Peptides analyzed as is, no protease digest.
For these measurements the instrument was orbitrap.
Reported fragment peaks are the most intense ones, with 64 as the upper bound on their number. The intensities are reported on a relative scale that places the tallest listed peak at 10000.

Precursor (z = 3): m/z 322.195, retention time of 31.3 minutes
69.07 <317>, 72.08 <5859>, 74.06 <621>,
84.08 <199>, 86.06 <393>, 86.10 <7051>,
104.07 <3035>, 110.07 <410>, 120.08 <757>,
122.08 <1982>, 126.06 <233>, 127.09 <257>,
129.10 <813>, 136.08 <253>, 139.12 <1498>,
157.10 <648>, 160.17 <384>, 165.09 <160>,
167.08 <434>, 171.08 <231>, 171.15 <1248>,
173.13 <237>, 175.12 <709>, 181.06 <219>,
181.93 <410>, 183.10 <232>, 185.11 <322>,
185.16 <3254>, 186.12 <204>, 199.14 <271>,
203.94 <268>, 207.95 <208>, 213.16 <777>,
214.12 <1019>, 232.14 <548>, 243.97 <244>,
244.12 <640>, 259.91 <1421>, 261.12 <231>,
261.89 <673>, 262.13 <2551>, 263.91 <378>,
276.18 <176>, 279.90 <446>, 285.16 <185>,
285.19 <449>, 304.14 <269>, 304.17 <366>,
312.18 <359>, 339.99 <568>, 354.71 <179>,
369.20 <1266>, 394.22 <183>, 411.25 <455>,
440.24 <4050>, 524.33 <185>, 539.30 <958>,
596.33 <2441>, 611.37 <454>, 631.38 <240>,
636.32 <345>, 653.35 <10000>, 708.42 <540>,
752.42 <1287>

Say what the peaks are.
175.12 y(1) | 232.14 y(2) | 369.20 y(3) | 185.11 y(3)(2+) | 440.24 y(4) | 539.30 y(5) | 596.33 y(6) | 653.35 y(7) | 752.42 y(8) | 213.16 b(2) | 636.32 y(7)-NH3 | 185.16 a(2) | 129.10 internal-VG-CO | 157.10 internal-VG | 171.15 internal-VV-CO | 199.14 internal-VV | 214.12 internal-VGG | 285.16 internal-GGVA | 72.08 imm(V) | 86.10 imm(L/I) | 110.07 imm(H)

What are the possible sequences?
IVVGGVAHGR
Posterior probability: 99%
Alternative assignments: -

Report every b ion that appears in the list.
b2.

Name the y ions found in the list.
y1, y2, y3, y4, y5, y6, y7 and y8.

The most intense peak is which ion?
At m/z 653.35 the ion is y(7), which denotes the last 7 residues (GGVAHGR), charge 1+.